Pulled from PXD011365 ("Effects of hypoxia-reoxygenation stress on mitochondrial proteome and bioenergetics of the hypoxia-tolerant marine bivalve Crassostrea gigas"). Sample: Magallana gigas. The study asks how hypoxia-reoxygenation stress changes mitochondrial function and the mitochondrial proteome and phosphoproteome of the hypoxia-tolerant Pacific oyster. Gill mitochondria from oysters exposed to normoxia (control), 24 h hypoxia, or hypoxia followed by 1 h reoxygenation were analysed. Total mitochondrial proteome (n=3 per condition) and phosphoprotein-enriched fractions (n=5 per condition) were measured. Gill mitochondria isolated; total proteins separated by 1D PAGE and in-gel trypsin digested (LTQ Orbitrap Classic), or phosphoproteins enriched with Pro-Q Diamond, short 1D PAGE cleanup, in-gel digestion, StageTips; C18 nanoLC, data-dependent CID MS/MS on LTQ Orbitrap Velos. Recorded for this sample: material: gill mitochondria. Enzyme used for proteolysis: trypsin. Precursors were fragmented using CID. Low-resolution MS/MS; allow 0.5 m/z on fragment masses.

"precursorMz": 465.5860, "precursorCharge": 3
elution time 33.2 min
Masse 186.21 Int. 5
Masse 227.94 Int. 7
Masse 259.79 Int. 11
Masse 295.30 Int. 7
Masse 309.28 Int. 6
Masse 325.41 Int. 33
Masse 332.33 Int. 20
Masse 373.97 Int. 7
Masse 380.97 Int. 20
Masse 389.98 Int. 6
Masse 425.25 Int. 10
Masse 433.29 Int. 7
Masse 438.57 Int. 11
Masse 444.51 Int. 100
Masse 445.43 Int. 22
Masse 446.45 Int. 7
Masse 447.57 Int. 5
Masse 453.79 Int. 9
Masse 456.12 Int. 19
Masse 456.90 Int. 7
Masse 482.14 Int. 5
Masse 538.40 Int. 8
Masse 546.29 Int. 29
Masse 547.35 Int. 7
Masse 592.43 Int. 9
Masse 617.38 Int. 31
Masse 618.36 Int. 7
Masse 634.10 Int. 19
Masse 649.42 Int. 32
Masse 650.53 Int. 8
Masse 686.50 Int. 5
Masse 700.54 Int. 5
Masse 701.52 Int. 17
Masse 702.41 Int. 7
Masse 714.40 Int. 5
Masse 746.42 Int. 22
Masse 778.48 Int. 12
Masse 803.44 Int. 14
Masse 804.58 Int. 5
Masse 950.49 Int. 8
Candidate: M[Oxidation]REIAEGFLGKK
Confidence: near certain, 99%
Other candidates: none close
PTMs: oxidation on M1; Bonds covered: 7 of 11; Order not fixed by the main ion series: M1-E3, G10-K12
Fragment assignments:
332.33: y3 +GKK
592.43: y5 +FL
649.42: y6 +G
325.41: y6^2+
778.48: y7 +E
389.98: y7^2+
425.25: y8^2+ +A
433.29: b3 +M[Oxidation]RE
546.29: b4 +I
617.38: b5 +A
309.28: b5^2+
746.42: b6 +E
373.97: b6^2+
803.44: b7 +G
950.49: b8 +F
380.97: y7-H2O^2+
547.35: b4 13C
618.36: b5 13C
650.53: y6 13C
804.58: b7 13C